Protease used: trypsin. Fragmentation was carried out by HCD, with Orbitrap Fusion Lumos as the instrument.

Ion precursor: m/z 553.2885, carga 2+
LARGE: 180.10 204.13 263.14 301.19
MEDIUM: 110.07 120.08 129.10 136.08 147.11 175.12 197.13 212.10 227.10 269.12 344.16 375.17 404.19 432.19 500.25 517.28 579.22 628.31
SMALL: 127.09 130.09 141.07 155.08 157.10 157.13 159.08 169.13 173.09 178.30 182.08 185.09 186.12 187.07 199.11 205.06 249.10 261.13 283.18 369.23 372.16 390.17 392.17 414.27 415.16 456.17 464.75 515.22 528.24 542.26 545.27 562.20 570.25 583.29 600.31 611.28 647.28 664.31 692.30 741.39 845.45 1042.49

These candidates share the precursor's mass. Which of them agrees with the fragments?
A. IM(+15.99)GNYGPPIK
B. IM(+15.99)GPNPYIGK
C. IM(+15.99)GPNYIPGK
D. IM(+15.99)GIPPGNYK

Select C (IM(+15.99)GPNYIPGK).

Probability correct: 0.99
Fragment assignments:
y1: 147.11
y2: 204.13
y3: 301.19
y4: 414.27
y8: 845.45
b2: 261.13
b6: 692.30
y1-H2O: 129.10
y1-NH3: 130.09
y2-H2O: 186.12
y3-H2O: 283.18
b2-CH4SO: 197.13
b6-CH4SO: 628.31
b7-CH4SO: 741.39
a6: 664.31
GPN internal: 269.12
PNY internal: 375.17
GPNY internal: 432.19
immonium Y: 136.08